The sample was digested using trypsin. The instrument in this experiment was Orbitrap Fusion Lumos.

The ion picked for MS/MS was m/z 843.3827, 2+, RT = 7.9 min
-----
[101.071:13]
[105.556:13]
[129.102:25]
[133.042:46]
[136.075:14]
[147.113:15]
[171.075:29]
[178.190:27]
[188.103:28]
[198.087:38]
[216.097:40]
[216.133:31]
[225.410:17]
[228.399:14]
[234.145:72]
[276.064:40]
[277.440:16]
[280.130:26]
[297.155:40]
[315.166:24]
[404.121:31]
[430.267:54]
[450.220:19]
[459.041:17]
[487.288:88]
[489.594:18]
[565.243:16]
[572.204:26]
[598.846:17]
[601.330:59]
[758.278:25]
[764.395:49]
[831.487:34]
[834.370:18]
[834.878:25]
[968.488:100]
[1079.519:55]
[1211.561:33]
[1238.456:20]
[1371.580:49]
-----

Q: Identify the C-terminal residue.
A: Lysine (K).

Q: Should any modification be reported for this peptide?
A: Yes; carbamidomethylation on C4.

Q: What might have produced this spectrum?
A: QSVC[+57.0215]DQGFYNGPVSK - firm

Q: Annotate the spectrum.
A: a1 = 101.071 | y1-18 = 129.102 | imm. C(cam) = 133.042 | imm. Y = 136.075 | y1 = 147.113 | a2 = 188.103 | b2-18 = 198.087 | b2 = 216.097 | y2-18 = 216.133 | y2 = 234.145 | C[+57.0215]D internal = 276.064 | b3-18 = 297.155 | b3 = 315.166 | C[+57.0215]DQ internal = 404.121 | y4 = 430.267 | y5 = 487.288 | y6 = 601.330 | b7-17 = 758.278 | y7 = 764.395 | precursor-18^2 = 834.370 | precursor-17^2 = 834.878 | y9 = 968.488 | y10-17 = 1079.519 | y11 = 1211.561